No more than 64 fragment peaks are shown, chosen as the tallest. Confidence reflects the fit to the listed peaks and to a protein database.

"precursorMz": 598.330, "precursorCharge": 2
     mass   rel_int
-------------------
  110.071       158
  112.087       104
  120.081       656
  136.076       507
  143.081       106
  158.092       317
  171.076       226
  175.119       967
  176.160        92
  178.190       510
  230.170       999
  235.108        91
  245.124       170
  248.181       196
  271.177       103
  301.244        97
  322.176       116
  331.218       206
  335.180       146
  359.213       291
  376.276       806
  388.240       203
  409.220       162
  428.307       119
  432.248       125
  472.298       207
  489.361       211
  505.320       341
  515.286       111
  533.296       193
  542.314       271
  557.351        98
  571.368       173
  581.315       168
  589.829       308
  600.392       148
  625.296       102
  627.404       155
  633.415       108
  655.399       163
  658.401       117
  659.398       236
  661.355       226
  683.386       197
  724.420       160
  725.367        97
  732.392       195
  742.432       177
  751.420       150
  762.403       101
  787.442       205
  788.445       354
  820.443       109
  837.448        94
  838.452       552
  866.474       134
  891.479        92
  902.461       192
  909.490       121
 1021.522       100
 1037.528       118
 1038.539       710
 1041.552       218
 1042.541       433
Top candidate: (+229.16)-ELVSEFSR
P(correct): 98%
Monoisotopic mass: 1194.6447 Da | Matched intensity: 31% | Backbone bonds with an ion: 6 of 7 | Taxon: Homo sapiens | Order taken from the database: F6-S7
Identified fragments: 175.12 [y1], 409.22 [y3], 625.30 [y5], 837.45 [y7], 359.21 [b1], 472.30 [b2], 571.37 [b3], 658.40 [b4], 787.44 [b5], 158.09 [y1-NH3], 245.12 [y2-NH3], 331.22 [a1], 112.09 [immonium R-NH3], 120.08 [immonium F], 230.17 [tag ion]

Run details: The biological material was derived from Homo sapiens. Proteolytic enzyme: trypsin. MS2 spectra: HCD, acquired on Q Exactive.